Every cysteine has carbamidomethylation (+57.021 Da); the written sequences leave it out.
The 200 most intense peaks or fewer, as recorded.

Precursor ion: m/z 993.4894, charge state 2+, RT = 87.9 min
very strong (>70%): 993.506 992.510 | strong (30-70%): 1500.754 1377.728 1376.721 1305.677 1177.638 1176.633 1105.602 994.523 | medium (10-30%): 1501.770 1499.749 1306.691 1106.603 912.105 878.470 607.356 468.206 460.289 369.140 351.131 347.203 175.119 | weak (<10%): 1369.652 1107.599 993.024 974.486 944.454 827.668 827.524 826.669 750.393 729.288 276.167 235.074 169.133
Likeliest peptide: LDFSM(ox)AEALNQE(me)FLATR
How sure: 85%
Next best: n/a
Chemical formula: C87H136N22O29S
Theoretical neutral mass: 1984.9564 Da
Mass error: +3.9 ppm
Matched intensity: 48%
Backbone bonds with an ion: 10 of 16
Precursor neutral mass: 1984.964 Da
Order not fixed by the main ion series: L1-M5, L9-N10, Q11-E12
Fragment annotation: 175.12 = y1 | 235.07 = internal SM(ox) | 276.17 = y2 | 347.20 = y3 | 460.29 = y4 | 607.36 = y5 | 878.47 = y7 | 1105.60 = y9 | 1106.60 = y9 isotope | 1107.60 = y9 2nd isotope | 1176.63 = y10 | 1177.64 = y10 isotope | 1305.68 = y11 | 1306.69 = y11 isotope | 1376.72 = y12 | 1377.73 = y12 isotope

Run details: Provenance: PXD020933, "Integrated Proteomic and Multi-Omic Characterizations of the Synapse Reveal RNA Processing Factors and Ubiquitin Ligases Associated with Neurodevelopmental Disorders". The study covers Homo sapiens and Mus musculus. The study maps the composition of the excitatory synapse by proteomics of postsynaptic density (PSD) preparations from human iPSC-derived induced neurons and third-trimester fetal human cortex. It also maps the interactors of the neurodevelopmental disorder proteins CUL3 and DDX3X by immunoprecipitation from adult mouse cortex, with IgG as control. Experimental condition: strain: hiPSC-derived induced neurons; material: induced neurons; time: 3 weeks; extract: postsynaptic density fraction. Proteins were subjected to digestion with trypsin. Acquisition details: instrument Q Exactive, fragmentation HCD.